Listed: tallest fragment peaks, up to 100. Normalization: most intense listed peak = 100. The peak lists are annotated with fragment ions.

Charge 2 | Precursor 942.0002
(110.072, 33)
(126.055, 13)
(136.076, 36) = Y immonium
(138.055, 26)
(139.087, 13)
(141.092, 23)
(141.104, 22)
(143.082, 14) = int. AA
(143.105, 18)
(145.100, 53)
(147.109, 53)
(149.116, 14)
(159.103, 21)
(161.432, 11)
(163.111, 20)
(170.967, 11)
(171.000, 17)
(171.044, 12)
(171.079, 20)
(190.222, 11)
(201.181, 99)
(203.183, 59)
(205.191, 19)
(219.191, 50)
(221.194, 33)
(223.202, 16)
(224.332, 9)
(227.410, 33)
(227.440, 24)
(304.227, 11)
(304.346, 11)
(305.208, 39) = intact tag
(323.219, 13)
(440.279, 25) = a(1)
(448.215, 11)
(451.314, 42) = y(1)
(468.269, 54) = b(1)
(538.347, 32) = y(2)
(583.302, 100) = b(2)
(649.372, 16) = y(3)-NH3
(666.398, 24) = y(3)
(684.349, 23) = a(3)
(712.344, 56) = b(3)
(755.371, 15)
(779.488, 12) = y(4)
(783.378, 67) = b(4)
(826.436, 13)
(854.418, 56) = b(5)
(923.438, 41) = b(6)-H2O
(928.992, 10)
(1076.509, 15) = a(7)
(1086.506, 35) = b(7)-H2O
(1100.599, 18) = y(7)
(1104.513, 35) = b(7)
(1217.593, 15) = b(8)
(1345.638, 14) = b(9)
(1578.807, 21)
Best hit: (itraq8)-YDEAASYIQSK(itraq8) (prob. 0.99)
Theoretical neutral mass: 1881.9934 Da
Cleavages seen: 9 of 10
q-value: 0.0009
Order taken from the database: S6-Y7

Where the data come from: Species sampled: Capra hircus. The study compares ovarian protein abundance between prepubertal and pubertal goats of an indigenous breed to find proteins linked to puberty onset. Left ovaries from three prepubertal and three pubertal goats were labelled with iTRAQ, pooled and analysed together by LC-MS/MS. Proteins were cut into peptides with trypsin. The instrument was Q Exactive HF.